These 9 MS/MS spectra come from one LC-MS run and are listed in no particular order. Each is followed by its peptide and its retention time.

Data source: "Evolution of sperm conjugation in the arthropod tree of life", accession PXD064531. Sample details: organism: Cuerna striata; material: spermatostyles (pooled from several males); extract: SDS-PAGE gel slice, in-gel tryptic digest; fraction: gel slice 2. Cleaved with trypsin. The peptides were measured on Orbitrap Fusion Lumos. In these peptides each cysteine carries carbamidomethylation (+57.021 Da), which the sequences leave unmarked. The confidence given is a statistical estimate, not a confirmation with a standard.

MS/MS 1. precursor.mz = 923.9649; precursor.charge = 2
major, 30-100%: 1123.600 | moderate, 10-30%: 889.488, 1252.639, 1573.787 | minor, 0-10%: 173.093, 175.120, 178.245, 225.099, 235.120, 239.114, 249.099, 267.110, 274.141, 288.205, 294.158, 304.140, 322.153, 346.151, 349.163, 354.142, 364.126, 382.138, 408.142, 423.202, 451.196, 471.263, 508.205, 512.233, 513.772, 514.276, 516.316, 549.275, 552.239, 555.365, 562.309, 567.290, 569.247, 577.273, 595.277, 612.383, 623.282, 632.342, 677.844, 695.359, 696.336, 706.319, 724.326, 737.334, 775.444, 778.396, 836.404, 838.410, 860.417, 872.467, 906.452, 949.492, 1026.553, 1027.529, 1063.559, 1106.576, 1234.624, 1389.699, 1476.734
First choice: TATPSHEPHNYGPAVLR
Confidence in the match: 0.99
Not ruled out: none
Matched peaks: y10 at 1123.600; y11 at 1252.639; y14 at 1573.787; y8 at 889.488; y6 at 612.383; internal PSHE at 451.196; y7 at 775.444; y12 at 1389.699; y10-NH3 at 1106.576; y1 at 175.120; y13 at 1476.734; y9 at 1026.553; b2 at 173.093; b7 at 724.326; internal HE at 267.110; internal TPSH at 423.202; y11-H2O at 1234.624; internal PSH at 322.153; internal PH at 235.120; y5 at 555.365; b7-H2O at 706.319; a7 at 696.336; y8-NH3 at 872.467; y12++ at 695.359; b6-H2O at 577.273; internal HE-CO at 239.114; internal PHN at 349.163; b6 at 595.277; b3 at 274.141; y2 at 288.205; y14-H2O++ at 778.396; internal HE-H2O at 249.099; internal SH at 225.099; internal PSH-H2O at 304.140; y10++ at 562.309; internal PHNYG at 569.247; a6 at 567.290; internal SHE at 354.142; y9++ at 513.772
tR = 44.9 min

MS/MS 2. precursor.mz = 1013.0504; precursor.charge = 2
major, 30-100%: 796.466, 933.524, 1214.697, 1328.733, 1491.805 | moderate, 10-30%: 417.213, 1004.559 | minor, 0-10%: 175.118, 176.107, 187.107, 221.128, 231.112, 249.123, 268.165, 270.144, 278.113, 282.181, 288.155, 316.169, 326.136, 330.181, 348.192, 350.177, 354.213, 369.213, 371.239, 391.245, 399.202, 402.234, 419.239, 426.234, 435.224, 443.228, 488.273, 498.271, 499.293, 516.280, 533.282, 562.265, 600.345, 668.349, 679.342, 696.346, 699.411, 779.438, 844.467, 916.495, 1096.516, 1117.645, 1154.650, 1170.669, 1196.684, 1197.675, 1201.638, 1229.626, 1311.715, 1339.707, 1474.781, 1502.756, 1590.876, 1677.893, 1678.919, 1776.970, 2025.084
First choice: FTVSVYNPLAHPVTQPVR
Confidence in the match: 0.99
Not ruled out: none
Matched peaks: y11 at 1214.697; y7 at 796.466; y13 at 1491.805; y8 at 933.524; y12 at 1328.733; y9 at 1004.559; b4-H2O at 417.213; y10 at 1117.645; y15 at 1677.893; b2 at 249.123; b3-H2O at 330.181; b2-H2O at 231.112; y11-NH3 at 1197.675; y14 at 1590.876; y3 at 371.239; b4 at 435.224; precursor at 2025.084; y7-NH3 at 779.438; a2 at 221.128; y5 at 600.345; b5-H2O at 516.280; y12-NH3 at 1311.715; internal TVS-H2O at 270.144; y3-NH3 at 354.213; internal YN at 278.113; y8-NH3 at 916.495; y13-NH3 at 1474.781; internal PVTQ at 426.234; y1 at 175.118; internal PLAH at 419.239; internal VS at 187.107; b3 at 348.192; y4 at 499.293; y6 at 699.411; b6-H2O at 679.342; y16 at 1776.970; internal PLA at 282.181; y11-H2O at 1196.684; a11 at 1201.638; internal TVS at 288.155; b11 at 1229.626
tR = 81.3 min

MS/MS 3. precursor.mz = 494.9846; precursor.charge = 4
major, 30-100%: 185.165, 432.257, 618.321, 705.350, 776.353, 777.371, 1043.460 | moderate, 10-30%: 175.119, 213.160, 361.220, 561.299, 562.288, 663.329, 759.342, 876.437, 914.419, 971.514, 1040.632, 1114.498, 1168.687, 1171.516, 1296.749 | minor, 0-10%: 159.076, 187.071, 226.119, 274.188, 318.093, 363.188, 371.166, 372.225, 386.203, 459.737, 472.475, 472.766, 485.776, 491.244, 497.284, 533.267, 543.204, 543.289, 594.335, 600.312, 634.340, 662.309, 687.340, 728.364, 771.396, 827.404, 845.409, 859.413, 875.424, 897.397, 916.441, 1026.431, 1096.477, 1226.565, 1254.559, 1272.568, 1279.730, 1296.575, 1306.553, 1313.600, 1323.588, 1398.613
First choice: KKDPQSDDEAGTSGEASVR
Confidence in the match: 0.99
Not ruled out: none
Matched peaks: y4 at 432.257; y6 at 618.321; y7 at 705.350; b9 at 1043.460; y3 at 361.220; y5 at 561.299; b8 at 914.419; y1 at 175.119; b11 at 1171.516; b10 at 1114.498; b12-H2O at 1254.559; b9-NH3 at 1026.431; b8-NH3 at 897.397; y9-H2O at 845.409; b3 at 372.225; y6-H2O at 600.312; y2 at 274.188; internal PQ at 226.119; y7-H2O at 687.340; y10-H2O at 916.441; internal GE at 187.071; internal SDD at 318.093; internal PQSDD at 543.204; y5-H2O at 543.289; b14-H2O at 1398.613; internal GT at 159.076; b12 at 1272.568
Further peaks fit a co-eluting peptide: IVNTAQTDK/2 at m/z 495.27, with b2 at 213.160; y3 at 363.188; y4 at 491.244; y6 at 663.329; y7 at 777.371; y8 at 876.437
tR = 25.7 min

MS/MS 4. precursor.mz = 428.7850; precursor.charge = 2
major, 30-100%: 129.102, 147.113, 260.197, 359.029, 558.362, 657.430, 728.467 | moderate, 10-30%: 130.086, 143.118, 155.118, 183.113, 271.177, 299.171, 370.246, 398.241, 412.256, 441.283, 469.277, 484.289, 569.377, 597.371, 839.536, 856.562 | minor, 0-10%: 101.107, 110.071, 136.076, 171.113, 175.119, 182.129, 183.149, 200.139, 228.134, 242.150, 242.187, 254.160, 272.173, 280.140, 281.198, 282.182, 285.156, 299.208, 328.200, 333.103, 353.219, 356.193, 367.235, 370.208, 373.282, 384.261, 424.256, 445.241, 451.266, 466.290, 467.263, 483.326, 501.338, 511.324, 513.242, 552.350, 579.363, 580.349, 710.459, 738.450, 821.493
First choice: KAVGAGILK
Confidence in the match: 0.99
Not ruled out: none
Matched peaks: y1-H2O at 129.102; y8 at 728.467; y7 at 657.430; y6 at 558.362; y1 at 147.113; y2 at 260.197; b7 at 597.371; internal AVGA at 299.171; y1-NH3 at 130.086; internal AV-CO at 143.118; precursor at 856.562; b6 at 484.289; a7 at 569.377; b2-NH3 at 183.113; b6-NH3 at 467.263; internal VGAG at 285.156; b2 at 200.139; y5 at 501.338; a1 at 101.107; b8 at 710.459; b7-NH3 at 580.349; b3 at 299.208; b2-H2O at 182.129; b3-H2O at 281.198; y2-H2O at 242.187; y3 at 373.282; internal AVG at 228.134; internal AV at 171.113; internal AGI at 242.150; b3-NH3 at 282.182; b7-H2O at 579.363
tR = 37.4 min

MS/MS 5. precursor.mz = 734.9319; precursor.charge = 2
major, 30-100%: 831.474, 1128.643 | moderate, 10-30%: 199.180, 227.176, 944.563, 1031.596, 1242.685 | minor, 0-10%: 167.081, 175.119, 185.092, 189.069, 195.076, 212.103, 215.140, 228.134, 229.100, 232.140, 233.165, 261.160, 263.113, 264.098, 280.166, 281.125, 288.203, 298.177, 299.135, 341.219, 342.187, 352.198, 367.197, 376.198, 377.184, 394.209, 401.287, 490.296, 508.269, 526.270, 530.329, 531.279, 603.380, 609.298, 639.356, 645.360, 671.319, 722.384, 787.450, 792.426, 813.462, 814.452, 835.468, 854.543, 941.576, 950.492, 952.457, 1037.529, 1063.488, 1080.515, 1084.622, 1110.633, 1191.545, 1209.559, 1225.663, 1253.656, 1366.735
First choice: LINPSLPMLTTIR
Confidence in the match: 0.99
Not ruled out: none
Matched peaks: y7 at 831.474; y10 at 1128.643; y11 at 1242.685; a2 at 199.180; y9 at 1031.596; b2 at 227.176; y8 at 944.563; internal NPS-H2O at 281.125; internal NP at 212.103; y1 at 175.119; b3 at 341.219; y7-NH3 at 814.452; internal PSL-H2O at 280.166; y5 at 603.380; y4 at 490.296; internal PS-H2O at 167.081; internal PS at 185.092; internal IN at 228.134; internal PSL at 298.177; y10-H2O at 1110.633; internal PSLPM at 526.270; internal PM at 229.100; internal LPM at 342.187; internal PSLPML at 639.356; y11-NH3 at 1225.663; internal LT at 215.140; internal NPS at 299.135; y2 at 288.203; y7-H2O at 813.462
Further peaks fit a co-eluting peptide: LFEQCFDELIR/2 at m/z 735.36, with b2 at 261.160; y3 at 401.287; y4 at 530.329; y5 at 645.360; y6 at 792.426; y7 at 952.457; y8 at 1080.515; y9 at 1209.559
tR = 95.5 min

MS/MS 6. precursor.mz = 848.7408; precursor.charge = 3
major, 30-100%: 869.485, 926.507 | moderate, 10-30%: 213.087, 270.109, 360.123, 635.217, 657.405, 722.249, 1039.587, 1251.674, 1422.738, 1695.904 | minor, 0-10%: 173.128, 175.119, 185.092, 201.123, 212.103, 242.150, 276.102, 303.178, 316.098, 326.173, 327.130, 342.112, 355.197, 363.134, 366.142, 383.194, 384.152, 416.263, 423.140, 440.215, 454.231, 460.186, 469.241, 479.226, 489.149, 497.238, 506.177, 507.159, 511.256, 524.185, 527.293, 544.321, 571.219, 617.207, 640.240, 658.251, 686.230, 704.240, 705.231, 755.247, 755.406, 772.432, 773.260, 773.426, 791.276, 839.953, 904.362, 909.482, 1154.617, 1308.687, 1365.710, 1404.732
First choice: [Gln->pyro-Glu]-QTM[Oxidation]M[Oxidation]QSSISLGGGPDLGPDLQLGAR
Confidence in the match: 0.99
Not ruled out: none
Matched peaks: y9 at 926.507; y8 at 869.485; y6 at 657.405; y10 at 1039.587; y12 at 1251.674; b6 at 722.249; b5 at 635.217; b2 at 213.087; b3 at 360.123; internal GPD at 270.109; y15 at 1422.738; b3-H2O at 342.112; internal TM[Oxidation]M[Oxidation]Q at 524.185; b5-CH4SO at 571.219; b4 at 507.159; y11 at 1154.617; y5 at 544.321; y4 at 416.263; b5-H2O at 617.207; y3 at 303.178; y7 at 772.432; b6-CH4SO at 658.251; b6-H2O at 704.240; y14 at 1365.710; internal M[Oxidation]Q at 276.102; y1 at 175.119; internal GPDL at 383.194; y13 at 1308.687; internal GGPD at 327.130; b4-H2O at 489.149; internal PDL at 326.173; b7-H2O at 791.276; y9-NH3 at 909.482; b8-H2O at 904.362; y7-NH3 at 755.406; internal M[Oxidation]QS at 363.134; a2 at 185.092; internal SI at 201.123; internal M[Oxidation]M[Oxidation]Q at 423.140; internal GGP at 212.103; y5-NH3 at 527.293; y15-H2O at 1404.732; internal PDLQ at 454.231; internal SI-CO at 173.128; internal LQ at 242.150
tR = 101.4 min

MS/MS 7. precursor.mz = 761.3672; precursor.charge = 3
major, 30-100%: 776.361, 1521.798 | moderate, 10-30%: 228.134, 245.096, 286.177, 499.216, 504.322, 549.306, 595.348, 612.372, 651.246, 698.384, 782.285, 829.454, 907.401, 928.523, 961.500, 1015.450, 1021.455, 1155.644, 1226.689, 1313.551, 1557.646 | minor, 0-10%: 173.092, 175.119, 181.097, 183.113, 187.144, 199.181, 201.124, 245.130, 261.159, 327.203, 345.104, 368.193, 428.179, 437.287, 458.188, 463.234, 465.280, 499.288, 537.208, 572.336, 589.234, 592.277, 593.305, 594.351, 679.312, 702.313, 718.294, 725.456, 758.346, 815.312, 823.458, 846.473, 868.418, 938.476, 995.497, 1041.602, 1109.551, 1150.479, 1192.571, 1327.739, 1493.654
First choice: INVTALLPM[Oxidation]YENMPSENAMK
Confidence in the match: 0.99
Not ruled out: none
Matched peaks: y7 at 776.361; b2 at 228.134; y9 at 1021.455; y11 at 1313.551; y8 at 907.401; y13 at 1557.646; internal PM[Oxidation]YENM at 782.285; internal PM[Oxidation]YEN at 651.246; b6 at 612.372; internal PSENA at 499.216; internal TAL at 286.177; b6-NH3 at 595.348; b5 at 499.288; y6 at 679.312; y10 at 1150.479; y7-H2O at 758.346; y4 at 463.234; internal PSEN at 428.179; y5 at 592.277; b7 at 725.456; b3 at 327.203
tR = 96.9 min

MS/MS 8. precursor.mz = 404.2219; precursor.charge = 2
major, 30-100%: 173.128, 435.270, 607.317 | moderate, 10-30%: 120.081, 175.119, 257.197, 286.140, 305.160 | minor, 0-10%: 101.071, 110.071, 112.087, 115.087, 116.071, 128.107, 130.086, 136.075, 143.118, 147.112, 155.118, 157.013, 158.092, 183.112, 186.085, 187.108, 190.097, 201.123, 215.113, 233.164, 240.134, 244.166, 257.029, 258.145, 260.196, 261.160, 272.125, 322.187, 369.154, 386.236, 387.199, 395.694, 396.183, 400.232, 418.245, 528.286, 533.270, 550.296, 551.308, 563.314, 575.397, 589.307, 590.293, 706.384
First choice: TVGDLFR
Confidence in the match: 0.99
Not ruled out: none
Matched peaks: a2 at 173.128; y5 at 607.317; y3 at 435.270; y1 at 175.119; y2-NH3 at 305.160; F immonium at 120.081; internal GDL at 286.140; y6 at 706.384; b2 at 201.123; y1-NH3 at 158.092; y4 at 550.296; y5-NH3 at 590.293; internal LF-CO at 233.164; y2 at 322.187; y3-NH3 at 418.245; b3 at 258.145; internal LF at 261.160; b3-H2O at 240.134; R-NH3 immonium at 112.087; y4-NH3 at 533.270; internal VGD at 272.125; b2-H2O at 183.112; y5-H2O at 589.307
tR = 63.2 min

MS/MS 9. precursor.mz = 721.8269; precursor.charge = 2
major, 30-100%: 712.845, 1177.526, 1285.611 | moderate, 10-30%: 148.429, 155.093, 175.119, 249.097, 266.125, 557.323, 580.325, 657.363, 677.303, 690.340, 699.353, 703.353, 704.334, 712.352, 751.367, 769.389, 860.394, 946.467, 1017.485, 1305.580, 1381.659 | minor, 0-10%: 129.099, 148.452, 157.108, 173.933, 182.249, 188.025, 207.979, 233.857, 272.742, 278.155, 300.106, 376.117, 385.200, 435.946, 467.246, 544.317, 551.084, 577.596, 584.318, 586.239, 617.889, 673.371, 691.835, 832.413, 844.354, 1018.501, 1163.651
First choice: HQCAGSEEAVQAR
Confidence in the match: 0.99
Not ruled out: none
Matched peaks: y11 at 1177.526; y1 at 175.119; y10 at 1017.485; y9 at 946.467; y12 at 1305.580; b2 at 266.125; b2-NH3 at 249.097; y1-H2O at 157.108; y5 at 544.317; y6 at 673.371
tR = 24.5 min